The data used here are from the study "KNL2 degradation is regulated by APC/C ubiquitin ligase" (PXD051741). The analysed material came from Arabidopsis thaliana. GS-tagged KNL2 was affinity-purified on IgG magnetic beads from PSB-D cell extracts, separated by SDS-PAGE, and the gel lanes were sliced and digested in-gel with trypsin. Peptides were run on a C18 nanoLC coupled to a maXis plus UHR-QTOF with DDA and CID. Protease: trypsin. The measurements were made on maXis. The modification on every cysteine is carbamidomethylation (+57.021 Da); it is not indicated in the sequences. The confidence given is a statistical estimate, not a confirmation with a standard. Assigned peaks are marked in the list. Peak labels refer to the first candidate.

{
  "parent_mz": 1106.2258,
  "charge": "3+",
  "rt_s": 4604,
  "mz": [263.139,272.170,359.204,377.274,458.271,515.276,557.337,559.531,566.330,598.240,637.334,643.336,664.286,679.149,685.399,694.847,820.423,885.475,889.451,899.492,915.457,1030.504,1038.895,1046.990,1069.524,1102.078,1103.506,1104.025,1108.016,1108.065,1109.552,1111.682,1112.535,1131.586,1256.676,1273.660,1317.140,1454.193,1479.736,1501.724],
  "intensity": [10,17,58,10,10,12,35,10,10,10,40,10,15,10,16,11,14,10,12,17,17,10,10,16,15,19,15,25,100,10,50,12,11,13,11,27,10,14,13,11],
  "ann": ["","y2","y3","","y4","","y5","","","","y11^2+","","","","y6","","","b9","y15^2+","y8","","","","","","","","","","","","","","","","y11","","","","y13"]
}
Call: VVVLGSGWSGYSFLSYLNNPNYDVQVVSPR
Reliability: fairly high, 90%
PTMs: none
Chemical formula: C153H226N38O45
Error: -0.3 ppm
Matched intensity: 34%
Bond coverage: 10 of 29
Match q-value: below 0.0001
Measured neutral mass: 3315.656 Da